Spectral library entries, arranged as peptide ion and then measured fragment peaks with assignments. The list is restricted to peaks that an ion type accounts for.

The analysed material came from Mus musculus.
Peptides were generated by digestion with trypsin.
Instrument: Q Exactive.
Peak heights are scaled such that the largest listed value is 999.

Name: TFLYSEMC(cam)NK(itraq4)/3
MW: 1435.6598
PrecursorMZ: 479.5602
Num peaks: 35
102.055 136 immonium E
104.053 320 immonium M
120.081 355 immonium F
133.043 335 immonium C(cam)
136.076 523 immonium Y
145.108 294 tag ion
189.087 51 internal SE-CO
199.071 64 internal SE-H2O
217.082 104 internal SE
221.128 999 a2
223.107 57 internal YS-CO
233.092 71 internal YS-H2O
233.164 80 internal FL-CO
249.123 569 b2
249.159 246 internal LY-CO
251.102 75 internal YS
261.160 86 internal FL
274.634 51 y3-NH3++
277.155 81 internal LY
283.147 70 y3++
291.215 978 y1
344.197 57 b3-H2O
346.175 61 internal LYS-H2O
362.207 265 b3
364.185 51 internal LYS
388.230 262 y2-NH3
405.258 833 y2
547.275 52 y3-H2O
548.262 197 y3-NH3
565.288 711 y3
696.329 154 y4
723.334 33 b6-H2O
807.362 35 y5-H2O
825.371 45 y5
912.404 108 y6
ID confidence: confident

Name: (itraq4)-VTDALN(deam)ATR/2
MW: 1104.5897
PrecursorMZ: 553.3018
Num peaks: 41
112.087 17 immonium R-NH3
145.108 314 tag ion
158.093 63 y1-NH3
159.077 12 internal DA-CO
173.092 19 internal AT
175.119 268 y1
187.071 11 internal DA
216.182 112 a1
217.082 14 internal TD
244.178 123 b1
259.140 94 y2-NH3
270.109 14 internal TDA-H2O
276.167 44 y2
288.119 54 internal TDA
300.155 15 internal DAL
329.194 30 y3-H2O
330.177 40 y3-NH3
345.226 28 b2
347.204 999 y3
401.202 14 internal TDAL
442.242 23 b3-H2O
444.221 35 y4-H2O
445.204 91 y4-NH3
460.253 340 b3
462.231 336 y4
503.295 14 a4
513.278 11 b4-H2O
531.290 274 b4
544.297 40 prec-H2O++
558.289 15 y5-NH3
575.315 66 y5
616.382 15 a5
629.326 10 y6-NH3
644.375 70 b5
646.353 315 y6
741.394 10 b6-H2O
759.402 102 b6
761.380 90 y7
830.439 17 b7
844.415 20 y8-H2O
862.428 371 y8
ID confidence: confident

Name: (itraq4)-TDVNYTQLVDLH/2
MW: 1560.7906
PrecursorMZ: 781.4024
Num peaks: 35
101.071 42 immonium Q
110.071 403 immonium H
136.076 183 immonium Y
145.109 147 tag ion
156.077 999 y1
212.103 30 internal TQ-H2O
218.162 64 a1
230.113 67 internal TQ
242.150 20 internal QL
246.156 81 b1
251.150 103 y2-H2O
269.161 191 y2
278.113 33 internal NY
328.186 56 internal LVD
343.196 31 internal TQL
361.184 465 b2
366.177 23 y3-H2O
384.187 110 y3
393.177 26 internal YTQ
432.256 37 a3
456.245 28 internal QLVD
460.253 223 b3
483.258 36 y4
546.300 38 a4
574.295 466 b4
596.341 21 y5
709.365 119 a5
737.359 267 b5
820.396 230 b6-H2O
838.407 99 b6
948.452 101 b7-H2O
949.439 33 b7-NH3
966.467 247 b7
1061.539 28 b8-H2O
1079.546 63 b8
ID confidence: confident